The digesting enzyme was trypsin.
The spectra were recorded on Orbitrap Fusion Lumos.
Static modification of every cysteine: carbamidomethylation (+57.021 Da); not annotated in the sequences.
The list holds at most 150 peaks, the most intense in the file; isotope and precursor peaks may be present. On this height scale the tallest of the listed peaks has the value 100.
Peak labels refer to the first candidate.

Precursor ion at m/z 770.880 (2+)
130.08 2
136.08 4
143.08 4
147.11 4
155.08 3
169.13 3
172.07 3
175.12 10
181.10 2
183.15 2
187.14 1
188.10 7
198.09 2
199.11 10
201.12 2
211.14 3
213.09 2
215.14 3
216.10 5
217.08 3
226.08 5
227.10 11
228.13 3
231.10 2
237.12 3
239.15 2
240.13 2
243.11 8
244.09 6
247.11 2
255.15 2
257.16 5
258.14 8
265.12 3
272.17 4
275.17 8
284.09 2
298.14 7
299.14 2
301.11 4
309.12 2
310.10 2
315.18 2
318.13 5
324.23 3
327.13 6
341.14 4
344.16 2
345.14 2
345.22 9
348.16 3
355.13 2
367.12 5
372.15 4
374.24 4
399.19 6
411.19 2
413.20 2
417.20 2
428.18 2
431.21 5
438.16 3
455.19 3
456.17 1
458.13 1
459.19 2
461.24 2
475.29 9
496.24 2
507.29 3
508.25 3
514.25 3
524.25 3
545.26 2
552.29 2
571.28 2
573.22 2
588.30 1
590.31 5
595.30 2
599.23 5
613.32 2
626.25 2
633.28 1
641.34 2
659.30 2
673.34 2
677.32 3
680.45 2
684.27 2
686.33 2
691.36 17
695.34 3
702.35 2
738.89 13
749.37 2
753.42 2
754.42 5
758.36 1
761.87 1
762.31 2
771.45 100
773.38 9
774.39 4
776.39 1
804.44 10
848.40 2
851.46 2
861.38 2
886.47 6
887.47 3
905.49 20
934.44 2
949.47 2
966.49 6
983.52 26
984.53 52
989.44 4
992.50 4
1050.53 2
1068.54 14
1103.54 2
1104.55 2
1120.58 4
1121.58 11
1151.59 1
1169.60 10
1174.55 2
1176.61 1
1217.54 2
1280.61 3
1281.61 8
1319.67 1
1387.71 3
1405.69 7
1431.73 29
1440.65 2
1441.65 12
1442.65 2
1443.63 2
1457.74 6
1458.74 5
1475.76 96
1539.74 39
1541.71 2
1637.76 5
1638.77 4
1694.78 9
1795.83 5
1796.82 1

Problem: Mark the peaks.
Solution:
- y(1), 147.11
- y(2), 275.17
- y(3), 374.24
- y(4), 475.29
- y(5), 590.31
- y(6), 691.36
- y(7), 804.44
- y(8), 905.49
- y(9), 1068.54
- y(10), 1169.60
- b(3), 243.11
- b(4), 372.15
- y(2)-H2O, 257.16
- y(2)-NH3, 258.14
- y(6)-H2O, 673.34
- y(9)-H2O, 1050.53
- y(10)-H2O, 1151.59
- y(11)-NH3, 1281.61
- b(3)-NH3, 226.08
- b(4)-NH3, 355.13
- b(5)-H2O, 455.19
- b(5)-NH3, 456.17
- a(4), 344.16
- parent-H2O++, 761.87
- internal GNE, 301.11
- internal TDT, 318.13
- internal NET-H2O, 327.13
- internal NET, 345.14
- internal TDTV, 417.20
- internal TITD, 431.21
- imm. Y, 136.08

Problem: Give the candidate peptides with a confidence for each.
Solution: AGNETYTITDTVQK (99%)

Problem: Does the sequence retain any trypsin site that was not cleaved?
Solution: Zero.